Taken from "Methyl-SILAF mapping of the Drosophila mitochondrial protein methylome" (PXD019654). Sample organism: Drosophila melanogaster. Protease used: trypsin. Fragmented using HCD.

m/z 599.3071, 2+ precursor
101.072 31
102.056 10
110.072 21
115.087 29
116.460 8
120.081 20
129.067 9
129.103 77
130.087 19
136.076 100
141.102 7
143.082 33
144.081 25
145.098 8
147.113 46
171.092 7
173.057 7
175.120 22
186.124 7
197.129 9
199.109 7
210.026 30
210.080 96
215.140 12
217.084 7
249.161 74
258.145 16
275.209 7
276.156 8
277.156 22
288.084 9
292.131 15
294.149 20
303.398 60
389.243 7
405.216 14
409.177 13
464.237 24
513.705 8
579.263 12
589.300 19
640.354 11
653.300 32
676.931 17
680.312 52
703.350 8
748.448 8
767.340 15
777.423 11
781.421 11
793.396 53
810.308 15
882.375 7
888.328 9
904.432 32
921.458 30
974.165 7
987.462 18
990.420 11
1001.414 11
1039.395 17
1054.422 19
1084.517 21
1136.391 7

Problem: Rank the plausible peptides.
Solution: LYQITDTSEK (firm)

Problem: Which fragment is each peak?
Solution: 147.113: y1 | 276.156: y2 | 464.237: y4 | 579.263: y5 | 680.312: y6 | 793.396: y7 | 921.458: y8 | 1084.517: y9 | 277.156: b2 | 405.216: b3 | 129.103: y1-18 | 130.087: y1-17 | 258.145: y2-18 | 249.161: a2 | 101.072: immonium Q | 102.056: immonium E | 136.076: immonium Y

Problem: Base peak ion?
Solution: For m/z 136.076, the assignment is immonium Y: the immonium ion of tyrosine.

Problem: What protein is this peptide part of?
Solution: RE18748p (Mterf4, Q8SXK0), residues 224 to 233.

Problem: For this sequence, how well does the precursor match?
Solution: Theoretical m/z = 599.3035, thus error = +6.0 ppm.

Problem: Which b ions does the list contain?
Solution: b2 and b3.